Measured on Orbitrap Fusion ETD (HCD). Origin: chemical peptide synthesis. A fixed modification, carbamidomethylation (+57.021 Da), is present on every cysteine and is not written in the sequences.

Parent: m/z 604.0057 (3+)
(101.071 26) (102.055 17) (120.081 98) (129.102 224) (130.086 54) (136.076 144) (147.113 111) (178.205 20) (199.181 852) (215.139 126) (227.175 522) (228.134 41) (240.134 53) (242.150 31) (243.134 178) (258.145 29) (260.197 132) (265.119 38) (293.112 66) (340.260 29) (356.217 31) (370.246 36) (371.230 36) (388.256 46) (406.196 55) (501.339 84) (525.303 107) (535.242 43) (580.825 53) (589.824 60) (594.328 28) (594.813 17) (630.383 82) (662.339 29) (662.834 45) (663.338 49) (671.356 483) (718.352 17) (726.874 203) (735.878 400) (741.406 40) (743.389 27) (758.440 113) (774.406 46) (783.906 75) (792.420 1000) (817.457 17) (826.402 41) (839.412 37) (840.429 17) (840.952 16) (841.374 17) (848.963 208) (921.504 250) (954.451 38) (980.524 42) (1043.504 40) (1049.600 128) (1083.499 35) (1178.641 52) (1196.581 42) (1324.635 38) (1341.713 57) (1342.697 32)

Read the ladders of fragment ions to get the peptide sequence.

Converting the precursor at m/z 604.0057 (3+) to neutral mass gives 1808.995 Da.

Start at 19.018 (water plus a proton) and follow the y series from the C-terminus:
y1 147.113: +128.095 = K
y2 260.197: +113.084 = L/I
y3 388.256: +128.059 = Q
y4 501.339: +113.083 = L/I
y5 630.383: +129.044 = E
y6 758.440: +128.057 = Q
y7 921.504: +163.064 = Y
y8 1049.600: +128.096 = K
y9 1178.641: +129.041 = E
y10 1341.713: +163.072 = Y
MH+ minus the last y ion: 468.29 = unidentified residues

Here is the b series, read from the N-terminus and starting from a proton (1.007):
b2 227.175: +226.168 = tentatively L/I + L/I
b3 340.260: +113.085 = L/I

Given the precursor mass, the b ion at 340.260 and the y ion at 1341.713 break bonds that are 129.04 apart: E

What the steps support is [gap 226.168]LEYEKYQELQLK; they leave the rest open. L stands for leucine or isoleucine, which have the same mass.

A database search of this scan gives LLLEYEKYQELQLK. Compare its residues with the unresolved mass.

The gap of 226.168 is LL, calculated 226.168.
Total: 1808.992 Da calculated, 1808.995 Da from the precursor.

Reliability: 99%
Peak annotations:
- y1, 147.113
- y2, 260.197
- y3, 388.256
- y4, 501.339
- y5, 630.383
- y6, 758.440
- y7, 921.504
- y8, 1049.600
- y8++, 525.303
- y9, 1178.641
- y9++, 589.824
- y10, 1341.713
- y10++, 671.356
- y11++, 735.878
- y12++, 792.420
- y13++, 848.963
- b2, 227.175
- b3, 340.260
- y1-H2O, 129.102
- y1-NH3, 130.086
- y3-H2O, 370.246
- y3-NH3, 371.230
- y9-H2O++, 580.825
- y11-H2O++, 726.874
- y12-NH3++, 783.906
- a2, 199.181
- LE-CO internal, 215.139
- EK-H2O internal, 240.134
- LQ internal, 242.150
- LE internal, 243.134
- EK internal, 258.145
- EY-CO internal, 265.119
- EY internal, 293.112
- LLE internal, 356.217
- LEY internal, 406.196
- LEYE internal, 535.242
- imm Q, 101.071
- imm E, 102.055
- imm Y, 136.076
- y10 iso1, 1342.697